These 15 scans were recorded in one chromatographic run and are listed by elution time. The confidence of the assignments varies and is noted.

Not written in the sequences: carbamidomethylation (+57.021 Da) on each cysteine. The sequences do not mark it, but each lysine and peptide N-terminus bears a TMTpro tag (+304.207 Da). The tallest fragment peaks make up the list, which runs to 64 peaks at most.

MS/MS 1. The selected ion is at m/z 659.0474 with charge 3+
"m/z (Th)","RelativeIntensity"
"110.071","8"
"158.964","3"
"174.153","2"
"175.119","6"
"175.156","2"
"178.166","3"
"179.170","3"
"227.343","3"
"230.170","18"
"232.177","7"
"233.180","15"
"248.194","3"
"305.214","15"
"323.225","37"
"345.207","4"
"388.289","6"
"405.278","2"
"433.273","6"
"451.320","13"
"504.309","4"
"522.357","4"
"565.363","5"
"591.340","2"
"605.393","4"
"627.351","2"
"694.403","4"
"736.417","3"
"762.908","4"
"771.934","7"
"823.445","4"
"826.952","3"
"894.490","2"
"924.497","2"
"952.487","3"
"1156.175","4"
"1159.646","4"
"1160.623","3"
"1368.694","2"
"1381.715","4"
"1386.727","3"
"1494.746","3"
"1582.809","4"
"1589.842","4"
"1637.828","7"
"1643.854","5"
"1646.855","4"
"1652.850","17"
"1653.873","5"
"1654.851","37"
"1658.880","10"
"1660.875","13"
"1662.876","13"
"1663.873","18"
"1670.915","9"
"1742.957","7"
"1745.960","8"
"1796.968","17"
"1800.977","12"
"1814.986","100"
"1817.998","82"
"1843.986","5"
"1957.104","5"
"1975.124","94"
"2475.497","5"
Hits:
1. QASKEEENK [highly likely, 90%]
Modified residues: only the fixed ones; Monoisotopic mass: 1974.1204 Da; Precursor error: +0.0 ppm; Bond coverage: 8 of 8; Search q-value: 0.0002; Order not fixed by the main ion series: none
Interpreted peaks: 305.214: intact tag | 405.278: a1 | 433.273: b1 | 451.320: y1 | 504.309: b2 | 565.363: y2 | 591.340: b3 | 694.403: y3 | 736.417: y7^2 | 762.908: b8^2 | 771.934: y8^2 | 823.445: y4 | 952.487: y5 | 1975.124: p

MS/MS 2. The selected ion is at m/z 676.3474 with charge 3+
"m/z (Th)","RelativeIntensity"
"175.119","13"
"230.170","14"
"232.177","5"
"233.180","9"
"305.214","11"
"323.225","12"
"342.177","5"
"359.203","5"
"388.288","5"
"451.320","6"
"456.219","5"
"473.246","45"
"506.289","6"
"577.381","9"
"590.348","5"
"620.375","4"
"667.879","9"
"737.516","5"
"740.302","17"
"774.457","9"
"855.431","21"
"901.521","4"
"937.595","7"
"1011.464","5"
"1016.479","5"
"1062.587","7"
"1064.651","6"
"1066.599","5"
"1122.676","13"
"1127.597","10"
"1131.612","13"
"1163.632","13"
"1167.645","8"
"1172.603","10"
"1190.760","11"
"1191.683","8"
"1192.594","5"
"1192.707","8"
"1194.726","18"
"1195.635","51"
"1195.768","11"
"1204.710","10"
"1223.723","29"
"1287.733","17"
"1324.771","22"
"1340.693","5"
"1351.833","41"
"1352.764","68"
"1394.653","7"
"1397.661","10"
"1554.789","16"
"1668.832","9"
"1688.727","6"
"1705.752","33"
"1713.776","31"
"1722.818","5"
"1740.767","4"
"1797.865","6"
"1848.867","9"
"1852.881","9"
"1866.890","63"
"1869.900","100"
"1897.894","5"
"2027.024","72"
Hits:
1. CCDKPAVDNPSR [almost certain, 99%]
Modified residues: only the fixed ones; Monoisotopic mass: 2026.0221 Da; Precursor error: -0.9 ppm; Bond coverage: 6 of 11; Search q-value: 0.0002; Source protein: Crystallin beta-gamma domain containing 3 (Crybg3, M0RDY6); Order not fixed by the main ion series: C1-D3, P5-A6, V7-D8, P10-S11
Interpreted peaks: 175.119: y1 | 305.214: intact tag | 342.177: y3-NH3 | 359.203: y3 | 456.219: y4-NH3 | 473.246: y4 | 740.302: b3 | 855.431: y8 | 1172.603: b4 | 1287.733: y9 | 1340.693: b6 | 1554.789: b8 | 1668.832: b9 | 2027.024: p

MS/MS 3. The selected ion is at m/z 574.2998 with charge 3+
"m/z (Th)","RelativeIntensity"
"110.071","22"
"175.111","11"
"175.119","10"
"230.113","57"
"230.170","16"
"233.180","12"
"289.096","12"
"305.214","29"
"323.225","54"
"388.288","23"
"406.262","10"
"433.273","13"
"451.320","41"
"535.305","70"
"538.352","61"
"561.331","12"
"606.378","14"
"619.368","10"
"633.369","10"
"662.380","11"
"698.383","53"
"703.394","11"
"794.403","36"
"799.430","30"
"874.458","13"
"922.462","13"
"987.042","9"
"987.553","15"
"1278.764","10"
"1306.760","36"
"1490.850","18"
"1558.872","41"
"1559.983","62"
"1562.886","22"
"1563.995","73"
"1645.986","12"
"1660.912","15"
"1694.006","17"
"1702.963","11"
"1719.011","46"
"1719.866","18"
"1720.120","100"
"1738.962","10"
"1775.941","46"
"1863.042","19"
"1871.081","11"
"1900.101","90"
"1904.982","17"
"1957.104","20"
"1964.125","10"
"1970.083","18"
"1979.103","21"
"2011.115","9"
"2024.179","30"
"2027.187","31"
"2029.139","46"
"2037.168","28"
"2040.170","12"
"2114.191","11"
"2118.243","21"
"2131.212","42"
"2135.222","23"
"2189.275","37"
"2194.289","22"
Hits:
1. TEVCQTCSK [almost certain, 99%]
Modified residues: only the fixed ones; Monoisotopic mass: 1719.8781 Da; Precursor error: -0.3 ppm; Bond coverage: 7 of 8; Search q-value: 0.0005; Source protein: Pre-mRNA-splicing factor RBM22 (Rbm22, Q4V7D7); Order not fixed by the main ion series: V3-C4
Interpreted peaks: 305.214: intact tag | 406.262: b1 | 451.320: y1 | 535.305: b2 | 538.352: y2 | 606.378: a3 | 698.383: y3 | 794.403: b4 | 799.430: y4 | 922.462: b5

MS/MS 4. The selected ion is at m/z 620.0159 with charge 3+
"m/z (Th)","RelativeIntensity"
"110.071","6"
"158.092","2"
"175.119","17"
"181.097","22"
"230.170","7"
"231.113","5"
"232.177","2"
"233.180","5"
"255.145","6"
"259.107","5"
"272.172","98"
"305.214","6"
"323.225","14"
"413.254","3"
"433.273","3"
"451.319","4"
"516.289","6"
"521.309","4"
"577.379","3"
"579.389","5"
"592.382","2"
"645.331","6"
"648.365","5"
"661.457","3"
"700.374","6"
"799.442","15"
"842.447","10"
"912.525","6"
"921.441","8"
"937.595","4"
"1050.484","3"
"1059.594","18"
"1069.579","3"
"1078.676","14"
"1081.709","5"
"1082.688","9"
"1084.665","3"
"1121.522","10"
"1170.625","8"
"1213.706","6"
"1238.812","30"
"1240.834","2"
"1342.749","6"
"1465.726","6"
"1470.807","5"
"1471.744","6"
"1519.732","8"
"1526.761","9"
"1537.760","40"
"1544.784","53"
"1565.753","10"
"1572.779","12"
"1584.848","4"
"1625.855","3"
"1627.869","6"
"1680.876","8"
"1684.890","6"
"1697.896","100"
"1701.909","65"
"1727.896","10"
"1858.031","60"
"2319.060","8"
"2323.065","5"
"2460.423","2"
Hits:
1. KAEFEEQNVR [highly likely, 90%]
Modified residues: only the fixed ones; Monoisotopic mass: 1857.0242 Da; Precursor error: +0.9 ppm; Bond coverage: 9 of 9; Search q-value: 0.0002; Source protein: CGG triplet repeat binding protein 1 (Cggbp1, D4ADB4); Order not fixed by the main ion series: none
Interpreted peaks: 158.092: y1-NH3 | 175.119: y1 | 305.214: intact tag | 516.289: y4 | 645.331: y5 | 921.441: y7 | 937.595: b3 | 1050.484: y8 | 1084.665: b4 | 1121.522: y9 | 1213.706: b5 | 1342.749: b6 | 1470.807: b7 | 1584.848: b8 | 1858.031: p

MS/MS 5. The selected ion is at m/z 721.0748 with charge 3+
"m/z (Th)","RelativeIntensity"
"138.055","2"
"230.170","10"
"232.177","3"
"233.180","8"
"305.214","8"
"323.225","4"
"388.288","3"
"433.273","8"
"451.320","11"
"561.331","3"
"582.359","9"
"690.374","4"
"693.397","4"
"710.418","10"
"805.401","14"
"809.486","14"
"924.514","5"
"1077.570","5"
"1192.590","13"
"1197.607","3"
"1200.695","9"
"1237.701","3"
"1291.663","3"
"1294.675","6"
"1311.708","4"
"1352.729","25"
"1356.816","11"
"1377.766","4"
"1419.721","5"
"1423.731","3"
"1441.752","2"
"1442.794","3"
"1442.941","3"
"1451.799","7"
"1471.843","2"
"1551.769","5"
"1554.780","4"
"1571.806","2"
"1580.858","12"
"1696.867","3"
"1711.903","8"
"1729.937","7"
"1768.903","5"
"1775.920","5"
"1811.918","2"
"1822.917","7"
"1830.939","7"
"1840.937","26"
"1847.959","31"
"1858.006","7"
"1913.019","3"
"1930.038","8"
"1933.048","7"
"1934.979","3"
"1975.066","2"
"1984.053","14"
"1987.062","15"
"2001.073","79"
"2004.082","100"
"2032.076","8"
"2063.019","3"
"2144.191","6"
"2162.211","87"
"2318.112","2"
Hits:
1. QQEDKDVQMK [almost certain, 99%]
Modified residues: only the fixed ones; Monoisotopic mass: 2160.2030 Da; Precursor error: -0.2 ppm; Bond coverage: 9 of 9; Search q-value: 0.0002; Source protein: Disabled homolog 2-interacting protein (Dab2ip, Q6P730); Order not fixed by the main ion series: none
Interpreted peaks: 305.214: intact tag | 433.273: b1 | 451.320: y1 | 561.331: b2 | 582.359: y2 | 690.374: b3 | 693.397: y3-NH3 | 710.418: y3 | 805.401: b4 | 809.486: y4 | 924.514: y5 | 1237.701: b5 | 1352.729: b6 | 1356.816: y6 | 1451.799: b7 | 1471.843: y7 | 1711.903: y9-NH3

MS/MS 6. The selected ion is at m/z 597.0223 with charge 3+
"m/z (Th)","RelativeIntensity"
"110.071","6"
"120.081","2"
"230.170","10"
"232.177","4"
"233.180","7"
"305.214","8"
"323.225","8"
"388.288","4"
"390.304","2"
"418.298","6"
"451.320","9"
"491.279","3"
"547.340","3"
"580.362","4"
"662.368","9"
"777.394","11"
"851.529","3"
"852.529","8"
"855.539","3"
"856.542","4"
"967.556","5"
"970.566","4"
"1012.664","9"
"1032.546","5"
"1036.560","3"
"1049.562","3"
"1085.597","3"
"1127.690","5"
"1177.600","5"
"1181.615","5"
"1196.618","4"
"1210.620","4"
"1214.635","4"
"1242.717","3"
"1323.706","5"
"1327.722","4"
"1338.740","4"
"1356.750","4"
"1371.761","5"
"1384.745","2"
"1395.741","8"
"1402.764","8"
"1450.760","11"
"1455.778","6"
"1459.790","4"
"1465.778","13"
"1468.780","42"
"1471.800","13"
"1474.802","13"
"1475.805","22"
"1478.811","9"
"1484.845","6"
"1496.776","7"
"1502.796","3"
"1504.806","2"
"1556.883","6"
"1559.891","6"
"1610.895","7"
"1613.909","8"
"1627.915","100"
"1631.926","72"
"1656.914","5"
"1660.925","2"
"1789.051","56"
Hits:
1. LEDDKEK [highly likely, 90%]
Modified residues: only the fixed ones; Monoisotopic mass: 1788.0451 Da; Precursor error: +0.0 ppm; Bond coverage: 6 of 6; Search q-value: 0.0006; Order not fixed by the main ion series: none
Interpreted peaks: 305.214: intact tag | 390.304: a1 | 418.298: b1 | 451.320: y1 | 547.340: b2 | 580.362: y2 | 662.368: b3 | 777.394: b4 | 1012.664: y3 | 1127.690: y4 | 1242.717: y5 | 1338.740: b6 | 1371.761: y6 | 1789.051: p

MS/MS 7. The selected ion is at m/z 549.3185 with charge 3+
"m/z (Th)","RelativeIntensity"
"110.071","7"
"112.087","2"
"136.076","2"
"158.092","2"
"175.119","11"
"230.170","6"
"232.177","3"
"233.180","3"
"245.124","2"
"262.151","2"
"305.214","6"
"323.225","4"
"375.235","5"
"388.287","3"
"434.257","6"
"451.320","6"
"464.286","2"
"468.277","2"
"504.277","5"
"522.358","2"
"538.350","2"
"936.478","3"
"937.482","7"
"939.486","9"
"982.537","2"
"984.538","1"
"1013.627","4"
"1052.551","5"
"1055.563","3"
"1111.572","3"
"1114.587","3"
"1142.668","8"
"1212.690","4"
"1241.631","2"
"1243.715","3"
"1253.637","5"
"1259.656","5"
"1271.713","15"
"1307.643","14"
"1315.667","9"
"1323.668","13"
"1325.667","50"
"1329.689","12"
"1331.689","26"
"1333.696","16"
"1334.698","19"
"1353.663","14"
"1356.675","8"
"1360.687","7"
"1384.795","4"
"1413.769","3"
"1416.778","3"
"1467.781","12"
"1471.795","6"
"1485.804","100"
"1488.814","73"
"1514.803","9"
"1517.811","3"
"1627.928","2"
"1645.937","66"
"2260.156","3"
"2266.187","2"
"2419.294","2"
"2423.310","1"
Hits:
1. EFKEEISR [highly likely, 90%]
Modified residues: only the fixed ones; Monoisotopic mass: 1644.9332 Da; Precursor error: +0.3 ppm; Bond coverage: 6 of 7; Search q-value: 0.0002; Source protein: Ubiquilin-4 (Ubqln4, D4A3P1); Order not fixed by the main ion series: F2-K3
Interpreted peaks: 112.087: immonium R-NH3 | 158.092: y1-NH3 | 175.119: y1 | 245.124: y2-NH3 | 262.151: y2 | 305.214: intact tag | 375.235: y3 | 434.257: b1 | 504.277: y4 | 1013.627: b3 | 1142.668: b4 | 1212.690: y7 | 1243.715: a5 | 1271.713: b5 | 1384.795: b6 | 1645.937: p

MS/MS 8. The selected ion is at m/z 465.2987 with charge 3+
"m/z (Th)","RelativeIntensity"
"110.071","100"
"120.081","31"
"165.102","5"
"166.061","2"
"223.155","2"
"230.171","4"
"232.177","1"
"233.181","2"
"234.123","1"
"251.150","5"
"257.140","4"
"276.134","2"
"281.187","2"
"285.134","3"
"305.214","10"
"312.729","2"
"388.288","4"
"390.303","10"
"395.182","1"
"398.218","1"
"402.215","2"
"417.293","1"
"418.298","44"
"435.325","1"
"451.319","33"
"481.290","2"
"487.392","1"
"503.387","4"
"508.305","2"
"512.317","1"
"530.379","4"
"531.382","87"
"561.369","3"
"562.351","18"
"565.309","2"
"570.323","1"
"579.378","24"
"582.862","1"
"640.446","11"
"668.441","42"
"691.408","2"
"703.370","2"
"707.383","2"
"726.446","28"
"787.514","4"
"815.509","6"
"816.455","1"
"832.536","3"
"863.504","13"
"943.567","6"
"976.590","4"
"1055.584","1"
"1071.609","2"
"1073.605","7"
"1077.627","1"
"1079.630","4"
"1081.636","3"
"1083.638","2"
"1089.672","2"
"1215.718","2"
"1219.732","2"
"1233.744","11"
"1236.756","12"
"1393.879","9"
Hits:
1. LLHAGFK [about even, 45%]
2. ILHAGFK [about even, 45%]
3. something unlisted [less likely, 10%]
Leucine and isoleucine cannot be told apart here.
Interpreted peaks under the best match: 110.071: immonium H | 120.081: immonium F | 223.155: internal LH-CO | 251.150: internal LH | 276.134: internal AGF | 305.214: intact tag | 390.303: a1 | 418.298: b1 | 451.319: y1 | 503.387: a2 | 531.382: b2 | 640.446: a3 | 668.441: b3 | 726.446: y4 | 863.504: y5 | 943.567: b6 | 976.590: y6 | 1393.879: p

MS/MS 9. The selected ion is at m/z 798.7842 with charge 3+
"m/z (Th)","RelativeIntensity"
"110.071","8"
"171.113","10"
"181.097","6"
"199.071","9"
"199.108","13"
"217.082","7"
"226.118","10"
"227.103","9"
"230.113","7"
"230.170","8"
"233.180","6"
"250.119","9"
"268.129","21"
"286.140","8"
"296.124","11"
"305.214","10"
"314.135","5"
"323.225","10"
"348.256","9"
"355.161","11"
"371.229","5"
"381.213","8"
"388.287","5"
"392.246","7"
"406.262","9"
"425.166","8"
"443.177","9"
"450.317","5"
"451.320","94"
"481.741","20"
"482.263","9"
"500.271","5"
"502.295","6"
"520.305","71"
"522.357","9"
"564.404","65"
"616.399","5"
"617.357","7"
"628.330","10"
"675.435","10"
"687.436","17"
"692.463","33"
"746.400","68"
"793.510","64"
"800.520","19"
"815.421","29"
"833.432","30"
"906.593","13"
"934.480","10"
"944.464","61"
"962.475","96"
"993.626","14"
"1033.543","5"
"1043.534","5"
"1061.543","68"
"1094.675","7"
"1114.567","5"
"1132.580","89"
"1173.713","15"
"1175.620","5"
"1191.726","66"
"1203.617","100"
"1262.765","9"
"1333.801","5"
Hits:
1. SQPESEVAAPTSLTQIK [almost certain, 99%]
Modified residues: only the fixed ones; Monoisotopic mass: 2393.3299 Da; Precursor error: +0.4 ppm; Bond coverage: 16 of 16; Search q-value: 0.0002; Source protein: A-kinase anchor protein 6 (Akap6, Q9WVC7); Order not fixed by the main ion series: none
Interpreted peaks: 171.113: internal VA | 181.097: internal PT-H2O | 199.071: internal ES-H2O | 199.108: internal PT | 217.082: internal ES | 226.118: internal QP | 227.103: internal PE | 230.113: internal TQ | 268.129: internal PTS-H2O | 286.140: internal PTS | 296.124: internal PES-H2O | 305.214: intact tag | 314.135: internal PES | 355.161: internal QPE | 392.246: b1 | 443.177: internal PESE | 451.320: y1 | 500.271: internal PTSLT | 502.295: b2-H2O | 520.305: b2 | 564.404: y2 | 617.357: b3 | 628.330: internal PTSLTQ | 675.435: y3-NH3 | 692.463: y3 | 746.400: b4 | 793.510: y4 | 815.421: b5-H2O | 833.432: b5 | 906.593: y5 | 934.480: a6 | 944.464: b6-H2O | 962.475: b6 | 993.626: y6 | 1033.543: a7 | 1043.534: b7-H2O | 1061.543: b7 | 1094.675: y7 | 1114.567: b8-H2O | 1132.580: b8 | 1173.713: y8-H2O | 1175.620: a9 | 1191.726: y8 | 1203.617: b9 | 1262.765: y9 | 1333.801: y10

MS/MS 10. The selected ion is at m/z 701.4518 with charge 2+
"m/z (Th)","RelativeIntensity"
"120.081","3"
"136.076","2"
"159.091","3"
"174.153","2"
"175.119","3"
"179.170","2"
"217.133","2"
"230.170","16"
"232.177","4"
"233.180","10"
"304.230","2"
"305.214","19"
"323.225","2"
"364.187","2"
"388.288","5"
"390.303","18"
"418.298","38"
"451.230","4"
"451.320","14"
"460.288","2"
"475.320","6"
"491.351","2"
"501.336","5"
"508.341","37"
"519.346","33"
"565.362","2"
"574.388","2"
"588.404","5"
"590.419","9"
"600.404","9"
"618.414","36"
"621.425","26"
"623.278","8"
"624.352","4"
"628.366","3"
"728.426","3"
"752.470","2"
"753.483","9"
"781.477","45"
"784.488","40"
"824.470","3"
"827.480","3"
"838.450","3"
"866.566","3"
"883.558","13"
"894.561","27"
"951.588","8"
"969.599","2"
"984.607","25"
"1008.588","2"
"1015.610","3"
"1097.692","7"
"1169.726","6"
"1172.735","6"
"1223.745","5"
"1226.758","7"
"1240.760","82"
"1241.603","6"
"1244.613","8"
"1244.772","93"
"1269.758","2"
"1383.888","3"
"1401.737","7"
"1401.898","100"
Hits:
1. LTVYLGK [almost certain, 99%]
Modified residues: only the fixed ones; Monoisotopic mass: 1400.8888 Da; Precursor error: +0.2 ppm; Bond coverage: 6 of 6; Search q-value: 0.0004; Order not fixed by the main ion series: none
Interpreted peaks: 136.076: immonium Y | 305.214: intact tag | 364.187: internal TVY | 390.303: a1 | 418.298: b1 | 451.320: y1 | 491.351: a2 | 501.336: b2-H2O | 508.341: y2 | 519.346: b2 | 590.419: a3 | 600.404: b3-H2O | 618.414: b3 | 621.425: y3 | 753.483: a4 | 781.477: b4 | 784.488: y4 | 866.566: a5 | 883.558: y5 | 894.561: b5 | 951.588: b6 | 984.607: y6 | 1401.898: p

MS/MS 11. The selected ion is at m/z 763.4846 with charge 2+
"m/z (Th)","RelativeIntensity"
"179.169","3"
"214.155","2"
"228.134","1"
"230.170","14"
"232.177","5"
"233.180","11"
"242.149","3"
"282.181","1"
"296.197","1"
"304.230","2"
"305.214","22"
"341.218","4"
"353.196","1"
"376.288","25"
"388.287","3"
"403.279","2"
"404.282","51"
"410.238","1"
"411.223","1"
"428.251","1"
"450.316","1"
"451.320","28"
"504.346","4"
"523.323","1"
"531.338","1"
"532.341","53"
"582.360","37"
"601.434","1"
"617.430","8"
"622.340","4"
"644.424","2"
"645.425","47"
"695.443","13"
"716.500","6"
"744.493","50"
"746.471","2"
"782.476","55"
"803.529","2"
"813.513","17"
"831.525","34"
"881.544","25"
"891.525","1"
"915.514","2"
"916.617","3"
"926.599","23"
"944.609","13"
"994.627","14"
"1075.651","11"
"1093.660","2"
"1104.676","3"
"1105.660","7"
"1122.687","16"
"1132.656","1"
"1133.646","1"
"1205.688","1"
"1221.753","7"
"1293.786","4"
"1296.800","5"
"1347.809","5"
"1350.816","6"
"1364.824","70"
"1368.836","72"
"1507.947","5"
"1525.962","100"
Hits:
1. VQLVSIMK [almost certain, 99%]
Modified residues: only the fixed ones; Monoisotopic mass: 1524.9559 Da; Precursor error: -0.8 ppm; Bond coverage: 7 of 7; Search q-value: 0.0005; Source protein: Neurochondrin (Ncdn, O35095); Order not fixed by the main ion series: none
Interpreted peaks: 214.155: internal QL-CO | 242.149: internal QL | 305.214: intact tag | 341.218: internal QLV | 376.288: a1 | 404.282: b1 | 428.251: internal QLVS | 451.320: y1 | 504.346: a2 | 532.341: b2 | 582.360: y2 | 617.430: a3 | 645.425: b3 | 695.443: y3 | 716.500: a4 | 744.493: b4 | 782.476: y4 | 803.529: a5 | 813.513: b5-H2O | 831.525: b5 | 881.544: y5 | 916.617: a6 | 926.599: b6-H2O | 944.609: b6 | 994.627: y6 | 1075.651: b7 | 1104.676: y7-H2O | 1105.660: y7-NH3 | 1122.687: y7 | 1525.962: p

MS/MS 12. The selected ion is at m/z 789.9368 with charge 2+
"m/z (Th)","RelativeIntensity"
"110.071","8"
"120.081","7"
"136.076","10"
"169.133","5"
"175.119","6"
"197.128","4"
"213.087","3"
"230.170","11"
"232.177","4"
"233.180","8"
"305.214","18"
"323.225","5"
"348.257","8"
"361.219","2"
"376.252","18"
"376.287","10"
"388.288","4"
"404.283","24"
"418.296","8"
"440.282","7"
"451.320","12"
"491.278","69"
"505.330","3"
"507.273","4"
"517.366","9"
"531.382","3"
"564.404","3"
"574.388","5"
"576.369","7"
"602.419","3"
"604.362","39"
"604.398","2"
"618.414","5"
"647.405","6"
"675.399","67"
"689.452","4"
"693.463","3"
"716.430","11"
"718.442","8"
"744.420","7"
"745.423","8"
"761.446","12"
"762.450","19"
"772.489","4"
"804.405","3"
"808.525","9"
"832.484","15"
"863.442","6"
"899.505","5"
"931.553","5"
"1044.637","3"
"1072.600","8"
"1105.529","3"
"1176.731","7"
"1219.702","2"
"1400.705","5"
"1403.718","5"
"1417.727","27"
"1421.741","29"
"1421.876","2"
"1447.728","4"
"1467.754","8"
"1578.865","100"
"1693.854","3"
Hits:
1. SDIQDLLESVR [highly likely, 90%]
Modified residues: only the fixed ones; Monoisotopic mass: 1577.8585 Da; Precursor error: +0.3 ppm; Bond coverage: 4 of 10; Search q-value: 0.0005; Source protein: Cytospin-A (Specc1l, Q2KN99); Order not fixed by the main ion series: S1-D2, I3-D5, L6-E8, S9-V10
Interpreted peaks: 175.119: y1 | 305.214: intact tag | 361.219: y3 | 507.273: b2 | 716.430: y6 | 863.442: b5 | 1072.600: y9 | 1578.865: p

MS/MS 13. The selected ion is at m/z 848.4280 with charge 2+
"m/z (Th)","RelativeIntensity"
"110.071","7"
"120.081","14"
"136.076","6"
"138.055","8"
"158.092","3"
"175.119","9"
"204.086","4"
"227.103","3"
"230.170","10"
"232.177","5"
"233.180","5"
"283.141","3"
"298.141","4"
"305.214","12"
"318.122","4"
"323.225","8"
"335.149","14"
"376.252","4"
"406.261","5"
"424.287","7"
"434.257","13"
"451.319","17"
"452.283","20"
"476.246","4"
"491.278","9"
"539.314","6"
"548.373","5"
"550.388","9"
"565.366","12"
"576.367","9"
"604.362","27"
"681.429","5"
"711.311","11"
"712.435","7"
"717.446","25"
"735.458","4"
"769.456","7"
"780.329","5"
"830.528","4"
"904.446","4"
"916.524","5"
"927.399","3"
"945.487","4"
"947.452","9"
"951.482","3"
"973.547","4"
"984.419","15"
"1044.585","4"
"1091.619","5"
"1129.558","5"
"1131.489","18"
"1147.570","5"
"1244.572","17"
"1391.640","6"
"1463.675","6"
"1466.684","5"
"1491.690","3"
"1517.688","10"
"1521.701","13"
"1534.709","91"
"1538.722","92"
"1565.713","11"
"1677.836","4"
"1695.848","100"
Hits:
1. FLFGFGASTECR [almost certain, 99%]
Modified residues: only the fixed ones; Monoisotopic mass: 1694.8411 Da; Precursor error: +0.2 ppm; Bond coverage: 9 of 11; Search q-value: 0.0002; Source protein: Ankyrin repeat domain 29 (Ankrd29, A0A8I6A693); Order not fixed by the main ion series: S8-E10
Interpreted peaks: 120.081: immonium F | 158.092: y1-NH3 | 175.119: y1 | 305.214: intact tag | 318.122: y2-NH3 | 335.149: y2 | 424.287: a1 | 452.283: b1 | 565.366: b2 | 712.435: b3 | 769.456: b4 | 780.329: y7 | 916.524: b5 | 927.399: y8 | 973.547: b6 | 984.419: y9 | 1044.585: b7 | 1131.489: y10 | 1244.572: y11 | 1695.848: p

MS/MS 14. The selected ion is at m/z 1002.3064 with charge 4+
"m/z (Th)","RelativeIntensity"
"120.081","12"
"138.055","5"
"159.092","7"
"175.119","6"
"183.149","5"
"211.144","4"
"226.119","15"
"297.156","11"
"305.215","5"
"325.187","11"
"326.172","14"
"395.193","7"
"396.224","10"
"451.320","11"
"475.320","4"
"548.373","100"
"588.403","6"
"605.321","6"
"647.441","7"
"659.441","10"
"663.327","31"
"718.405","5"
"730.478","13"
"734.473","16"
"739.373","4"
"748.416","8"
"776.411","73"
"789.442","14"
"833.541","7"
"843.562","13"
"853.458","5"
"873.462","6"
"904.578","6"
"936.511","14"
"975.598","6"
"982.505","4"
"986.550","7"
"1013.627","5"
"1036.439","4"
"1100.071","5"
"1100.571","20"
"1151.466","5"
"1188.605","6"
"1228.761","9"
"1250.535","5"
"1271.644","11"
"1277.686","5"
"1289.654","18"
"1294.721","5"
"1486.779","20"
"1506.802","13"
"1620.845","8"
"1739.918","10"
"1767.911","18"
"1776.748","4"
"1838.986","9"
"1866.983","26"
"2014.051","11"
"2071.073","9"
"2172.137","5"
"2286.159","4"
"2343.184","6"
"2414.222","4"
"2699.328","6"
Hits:
1. GGEDLPLDSTPVPAQLSQNLEVAAAPQVAVSVPK [highly likely, 90%]
Modified residues: only the fixed ones; Monoisotopic mass: 4005.1920 Da; Precursor error: +1.1 ppm; Bond coverage: 13 of 33; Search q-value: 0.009; Order not fixed by the main ion series: G1-D4, D8-S9, P11-A25, P26-V28
Interpreted peaks: 183.149: internal LP-CO | 211.144: internal LP | 226.119: internal PQ | 297.156: internal PAQ | 305.215: intact tag | 325.187: internal PQV | 326.172: internal DLP | 396.224: internal VPAQ | 451.320: y1 | 548.373: y2 | 647.441: y3 | 663.327: b4 | 734.473: y4 | 748.416: a5 | 776.411: b5 | 833.541: y5 | 873.462: b6 | 904.578: y6 | 986.550: b7 | 1188.605: b9 | 1228.761: y9 | 1271.644: b10-H2O | 1289.654: b10

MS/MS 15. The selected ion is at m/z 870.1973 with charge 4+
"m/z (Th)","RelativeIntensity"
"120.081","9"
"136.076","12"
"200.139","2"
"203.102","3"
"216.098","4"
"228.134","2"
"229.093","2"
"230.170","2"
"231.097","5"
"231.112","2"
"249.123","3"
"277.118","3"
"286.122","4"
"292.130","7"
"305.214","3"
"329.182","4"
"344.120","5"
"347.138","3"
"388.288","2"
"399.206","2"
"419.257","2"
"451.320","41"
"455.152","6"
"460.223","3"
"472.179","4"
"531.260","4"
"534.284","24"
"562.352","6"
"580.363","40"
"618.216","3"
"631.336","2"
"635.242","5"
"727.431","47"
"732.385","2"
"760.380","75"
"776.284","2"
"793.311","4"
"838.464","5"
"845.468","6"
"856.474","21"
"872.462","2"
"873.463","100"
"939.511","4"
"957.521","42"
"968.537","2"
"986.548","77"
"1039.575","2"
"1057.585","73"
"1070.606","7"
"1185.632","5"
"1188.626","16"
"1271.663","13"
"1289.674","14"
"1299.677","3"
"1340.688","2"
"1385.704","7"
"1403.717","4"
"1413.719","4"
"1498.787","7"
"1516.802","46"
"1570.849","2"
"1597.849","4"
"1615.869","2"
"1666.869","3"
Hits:
1. NDPEILAMTNLVSAYQNNDITEFEK [almost certain, 99%]
Modified residues: only the fixed ones; Monoisotopic mass: 3476.7630 Da; Precursor error: -0.8 ppm; Bond coverage: 21 of 24; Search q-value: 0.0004; Source protein: COP9 signalosome complex subunit 2 (Cops2, P61203); Order not fixed by the main ion series: S13-Q16
Interpreted peaks: 120.081: immonium F | 136.076: immonium Y | 200.139: internal NL-CO | 203.102: internal TE-CO | 216.098: internal TN | 228.134: internal NL | 229.093: internal NN | 231.097: internal TE | 249.123: internal EF-CO | 277.118: internal EF | 292.130: internal YQ | 305.214: intact tag | 329.182: internal TNL | 344.120: internal NND | 347.138: internal MTN | 419.257: b1 | 451.320: y1 | 460.223: internal MTNL | 472.179: internal QNND | 534.284: b2 | 562.352: y2-H2O | 580.363: y2 | 631.336: b3 | 727.431: y3 | 732.385: a4 | 760.380: b4 | 838.464: y4-H2O | 845.468: a5 | 856.474: y4 | 873.463: b5 | 939.511: y5-H2O | 957.521: y5 | 968.537: b6-H2O | 986.548: b6 | 1039.575: b7-H2O | 1057.585: b7 | 1070.606: y6 | 1185.632: y7 | 1188.626: b8 | 1271.663: b9-H2O | 1289.674: b9 | 1299.677: y8 | 1385.704: b10-H2O | 1403.717: b10 | 1413.719: y9 | 1498.787: b11-H2O | 1516.802: b11 | 1597.849: b12-H2O | 1615.869: b12

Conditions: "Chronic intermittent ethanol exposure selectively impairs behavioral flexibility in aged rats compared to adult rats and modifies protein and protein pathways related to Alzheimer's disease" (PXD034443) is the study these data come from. Taxon: Rattus norvegicus. Experimental condition: material: hippocampus; time: aged (70 weeks old at start); tmt mix: ethanol gavage and water gavage rats; fraction: 23. Digestion: trypsin. The instrument in this experiment was Q Exactive HF.